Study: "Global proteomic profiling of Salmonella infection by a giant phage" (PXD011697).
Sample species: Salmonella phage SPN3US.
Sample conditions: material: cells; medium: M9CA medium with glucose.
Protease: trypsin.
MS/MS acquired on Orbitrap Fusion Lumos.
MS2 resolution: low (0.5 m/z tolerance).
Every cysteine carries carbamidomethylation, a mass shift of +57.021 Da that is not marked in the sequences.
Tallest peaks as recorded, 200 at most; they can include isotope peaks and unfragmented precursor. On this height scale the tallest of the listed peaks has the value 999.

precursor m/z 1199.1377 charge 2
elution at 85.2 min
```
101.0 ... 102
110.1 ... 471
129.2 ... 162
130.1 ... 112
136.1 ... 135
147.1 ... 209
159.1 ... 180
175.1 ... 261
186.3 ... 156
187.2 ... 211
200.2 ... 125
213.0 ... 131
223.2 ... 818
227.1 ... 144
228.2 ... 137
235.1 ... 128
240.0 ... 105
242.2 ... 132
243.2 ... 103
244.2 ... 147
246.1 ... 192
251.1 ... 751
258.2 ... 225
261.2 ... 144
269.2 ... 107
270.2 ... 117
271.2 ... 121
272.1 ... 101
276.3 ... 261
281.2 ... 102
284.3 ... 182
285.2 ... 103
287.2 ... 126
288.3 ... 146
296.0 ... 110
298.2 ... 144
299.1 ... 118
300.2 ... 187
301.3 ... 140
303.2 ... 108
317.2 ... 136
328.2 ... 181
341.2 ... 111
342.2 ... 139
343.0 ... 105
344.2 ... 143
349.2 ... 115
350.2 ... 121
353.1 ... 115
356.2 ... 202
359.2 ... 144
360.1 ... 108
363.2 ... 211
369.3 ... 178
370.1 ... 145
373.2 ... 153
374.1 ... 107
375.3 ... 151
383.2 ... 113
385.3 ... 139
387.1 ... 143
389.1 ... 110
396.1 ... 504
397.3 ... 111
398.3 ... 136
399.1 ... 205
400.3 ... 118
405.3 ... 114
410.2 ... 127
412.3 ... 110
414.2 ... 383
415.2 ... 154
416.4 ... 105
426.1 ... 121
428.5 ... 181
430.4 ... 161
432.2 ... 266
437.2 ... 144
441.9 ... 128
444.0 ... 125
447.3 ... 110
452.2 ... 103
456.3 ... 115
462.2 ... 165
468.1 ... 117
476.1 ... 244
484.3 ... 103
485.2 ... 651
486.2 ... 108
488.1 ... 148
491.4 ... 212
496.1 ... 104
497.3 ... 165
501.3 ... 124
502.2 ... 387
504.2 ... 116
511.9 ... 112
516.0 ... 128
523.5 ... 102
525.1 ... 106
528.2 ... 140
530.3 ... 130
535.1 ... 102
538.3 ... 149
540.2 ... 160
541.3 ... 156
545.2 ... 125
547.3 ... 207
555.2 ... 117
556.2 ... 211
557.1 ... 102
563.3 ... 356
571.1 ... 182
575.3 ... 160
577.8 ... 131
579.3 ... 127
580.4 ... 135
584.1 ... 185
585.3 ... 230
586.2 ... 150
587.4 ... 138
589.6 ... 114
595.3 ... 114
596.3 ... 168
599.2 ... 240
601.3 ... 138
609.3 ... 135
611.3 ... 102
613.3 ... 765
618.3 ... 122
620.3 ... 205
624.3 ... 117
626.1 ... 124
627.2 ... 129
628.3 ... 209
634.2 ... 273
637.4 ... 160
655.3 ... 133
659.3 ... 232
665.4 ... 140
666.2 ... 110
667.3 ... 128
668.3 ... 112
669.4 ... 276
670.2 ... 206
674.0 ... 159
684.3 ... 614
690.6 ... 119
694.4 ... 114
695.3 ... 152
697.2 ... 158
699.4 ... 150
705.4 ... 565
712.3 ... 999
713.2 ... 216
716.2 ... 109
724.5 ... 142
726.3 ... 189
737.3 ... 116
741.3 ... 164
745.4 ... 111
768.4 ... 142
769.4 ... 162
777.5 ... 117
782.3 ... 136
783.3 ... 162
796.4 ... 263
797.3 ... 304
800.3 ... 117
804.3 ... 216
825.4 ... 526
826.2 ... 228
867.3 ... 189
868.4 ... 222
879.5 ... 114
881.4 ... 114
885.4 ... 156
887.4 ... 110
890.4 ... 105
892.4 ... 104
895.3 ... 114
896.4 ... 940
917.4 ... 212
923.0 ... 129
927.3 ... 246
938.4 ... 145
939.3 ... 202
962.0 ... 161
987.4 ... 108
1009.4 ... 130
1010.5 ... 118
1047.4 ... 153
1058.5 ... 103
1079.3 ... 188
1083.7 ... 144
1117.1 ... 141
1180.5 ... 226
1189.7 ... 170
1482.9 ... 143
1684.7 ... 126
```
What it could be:
#1 HIYAQVIAPN[Deamidated]GSEVLVAASTVEK 98%
Chemical formula: C107H173N27O35
Monoisotopic mass: 2396.2587 Da
Bond coverage: 16 of 22
Precursor neutral mass: 2396.261 Da
Order not fixed by the main ion series: H1-I2, P9-V14
Annotation: 712.3 b6+ | 896.4 b8+ | 223.2 a2+ | 613.3 b5+ | 251.1 b2+ | 485.2 b4+ | 684.3 a6+ | 705.4 y7+ | 825.4 b7+ | 396.1 b3-H2O+ | 414.2 b3+ | 563.3 y5+ | 797.3 b15++ or a7+ | 634.2 y6+ | 276.3 y2+ | 476.1 y4+ | 585.3 a5+ | 713.2 b6+ M+1 | 804.3 y8+ | 917.4 y9+ | 147.1 y1+ | 596.3 b5-NH3+ | 695.3 b6-NH3+ | 375.3 y3+ | 136.1 Y immonium | 694.4 b6-H2O+ | 595.3 b5-H2O+ | 879.5 b8-NH3+ | 397.3 b3-H2O+ M+1 | 486.2 b4+ M+1